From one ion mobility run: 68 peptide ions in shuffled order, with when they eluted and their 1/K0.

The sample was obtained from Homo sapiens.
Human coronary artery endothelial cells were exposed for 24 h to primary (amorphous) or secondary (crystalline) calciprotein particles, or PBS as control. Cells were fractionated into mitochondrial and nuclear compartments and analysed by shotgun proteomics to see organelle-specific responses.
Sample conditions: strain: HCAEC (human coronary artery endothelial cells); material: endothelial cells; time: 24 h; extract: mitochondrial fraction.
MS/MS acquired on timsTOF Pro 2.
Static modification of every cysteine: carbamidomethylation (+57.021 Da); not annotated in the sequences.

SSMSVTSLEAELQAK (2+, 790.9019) RT 36.3 min; 1/K0 = 1.020
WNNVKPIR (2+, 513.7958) RT 10.4 min; 1/K0 = 0.840
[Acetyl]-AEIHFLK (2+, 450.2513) RT 26.0 min; 1/K0 = 0.804
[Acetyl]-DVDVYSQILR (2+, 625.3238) RT 27.0 min; 1/K0 = 0.942
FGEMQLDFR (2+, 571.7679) RT 33.8 min; 1/K0 = 0.867
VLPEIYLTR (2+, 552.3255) RT 33.2 min; 1/K0 = 0.886
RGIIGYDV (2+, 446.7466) RT 24.8 min; 1/K0 = 0.786
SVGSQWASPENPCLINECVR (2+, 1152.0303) RT 33.6 min; 1/K0 = 1.183
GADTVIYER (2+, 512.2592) RT 14.0 min; 1/K0 = 0.824
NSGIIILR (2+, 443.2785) RT 25.3 min; 1/K0 = 0.786
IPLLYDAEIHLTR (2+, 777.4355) RT 40.1 min; 1/K0 = 1.074
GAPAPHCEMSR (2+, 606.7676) RT 7.7 min; 1/K0 = 0.879
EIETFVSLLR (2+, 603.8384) RT 44.7 min; 1/K0 = 0.901
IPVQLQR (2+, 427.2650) RT 17.1 min; 1/K0 = 0.773
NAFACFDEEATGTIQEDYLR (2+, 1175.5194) RT 43.4 min; 1/K0 = 1.260
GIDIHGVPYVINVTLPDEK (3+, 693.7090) RT 44.9 min; 1/K0 = 0.866
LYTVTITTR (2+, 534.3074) RT 23.0 min; 1/K0 = 0.871
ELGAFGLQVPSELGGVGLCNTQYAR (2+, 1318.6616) RT 49.1 min; 1/K0 = 1.347
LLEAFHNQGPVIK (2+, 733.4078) RT 25.4 min; 1/K0 = 1.036
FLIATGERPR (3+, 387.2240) RT 16.6 min; 1/K0 = 0.747
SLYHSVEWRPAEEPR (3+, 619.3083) RT 19.6 min; 1/K0 = 0.872
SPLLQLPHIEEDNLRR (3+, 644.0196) RT 33.2 min; 1/K0 = 0.894
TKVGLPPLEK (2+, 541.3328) RT 18.1 min; 1/K0 = 0.877
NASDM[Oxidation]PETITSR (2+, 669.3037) RT 10.6 min; 1/K0 = 0.918
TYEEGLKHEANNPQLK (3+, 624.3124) RT 11.9 min; 1/K0 = 0.864
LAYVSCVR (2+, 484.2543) RT 16.4 min; 1/K0 = 0.822
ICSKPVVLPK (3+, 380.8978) RT 13.7 min; 1/K0 = 0.726
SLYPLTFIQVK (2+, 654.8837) RT 45.6 min; 1/K0 = 0.953
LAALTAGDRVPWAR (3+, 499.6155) RT 29.2 min; 1/K0 = 0.785
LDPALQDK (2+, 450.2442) RT 11.9 min; 1/K0 = 0.779
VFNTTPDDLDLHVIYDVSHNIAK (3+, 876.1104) RT 45.5 min; 1/K0 = 1.069
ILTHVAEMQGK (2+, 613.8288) RT 12.5 min; 1/K0 = 0.917
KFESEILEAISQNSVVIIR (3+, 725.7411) RT 48.4 min; 1/K0 = 0.971
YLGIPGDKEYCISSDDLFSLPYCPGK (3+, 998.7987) RT 47.7 min; 1/K0 = 0.986
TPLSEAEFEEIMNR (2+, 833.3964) RT 40.1 min; 1/K0 = 1.039
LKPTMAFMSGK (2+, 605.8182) RT 20.7 min; 1/K0 = 0.896
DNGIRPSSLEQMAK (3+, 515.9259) RT 21.5 min; 1/K0 = 0.771
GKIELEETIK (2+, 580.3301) RT 16.3 min; 1/K0 = 0.861
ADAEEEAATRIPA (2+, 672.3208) RT 18.8 min; 1/K0 = 0.926
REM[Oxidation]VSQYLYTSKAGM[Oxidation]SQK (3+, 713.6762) RT 50.8 min; 1/K0 = 0.898
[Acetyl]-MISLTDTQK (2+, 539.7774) RT 34.1 min; 1/K0 = 0.876
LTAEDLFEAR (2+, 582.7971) RT 33.8 min; 1/K0 = 0.889
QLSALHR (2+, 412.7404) RT 8.2 min; 1/K0 = 0.755
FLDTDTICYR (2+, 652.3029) RT 28.0 min; 1/K0 = 0.927
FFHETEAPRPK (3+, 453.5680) RT 10.2 min; 1/K0 = 0.739
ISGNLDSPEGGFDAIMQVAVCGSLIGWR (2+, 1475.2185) RT 53.6 min; 1/K0 = 1.415
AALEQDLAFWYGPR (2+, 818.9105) RT 45.1 min; 1/K0 = 1.036
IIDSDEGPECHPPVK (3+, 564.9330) RT 13.8 min; 1/K0 = 0.788
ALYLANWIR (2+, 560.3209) RT 41.7 min; 1/K0 = 0.884
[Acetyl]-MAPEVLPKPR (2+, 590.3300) RT 28.0 min; 1/K0 = 0.942
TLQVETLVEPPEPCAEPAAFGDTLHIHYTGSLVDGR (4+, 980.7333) RT 46.2 min; 1/K0 = 1.015
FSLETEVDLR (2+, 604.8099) RT 34.2 min; 1/K0 = 0.904
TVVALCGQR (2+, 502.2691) RT 13.5 min; 1/K0 = 0.810
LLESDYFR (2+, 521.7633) RT 26.3 min; 1/K0 = 0.851
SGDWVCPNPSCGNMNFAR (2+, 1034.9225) RT 30.8 min; 1/K0 = 1.147
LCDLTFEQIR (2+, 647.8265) RT 31.4 min; 1/K0 = 0.934
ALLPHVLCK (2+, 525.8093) RT 22.1 min; 1/K0 = 0.872
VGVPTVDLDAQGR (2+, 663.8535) RT 27.2 min; 1/K0 = 0.927
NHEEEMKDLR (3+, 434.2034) RT 7.9 min; 1/K0 = 0.766
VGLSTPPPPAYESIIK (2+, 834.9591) RT 37.5 min; 1/K0 = 1.047
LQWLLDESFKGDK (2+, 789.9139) RT 36.5 min; 1/K0 = 1.053
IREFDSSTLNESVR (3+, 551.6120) RT 19.9 min; 1/K0 = 0.806
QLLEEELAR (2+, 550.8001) RT 23.8 min; 1/K0 = 0.864
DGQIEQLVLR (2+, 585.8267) RT 32.2 min; 1/K0 = 0.864
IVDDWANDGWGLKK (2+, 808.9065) RT 30.1 min; 1/K0 = 1.027
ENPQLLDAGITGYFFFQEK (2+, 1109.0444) RT 51.3 min; 1/K0 = 1.206
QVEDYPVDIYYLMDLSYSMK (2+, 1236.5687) RT 52.6 min; 1/K0 = 1.305
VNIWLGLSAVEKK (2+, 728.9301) RT 37.6 min; 1/K0 = 1.039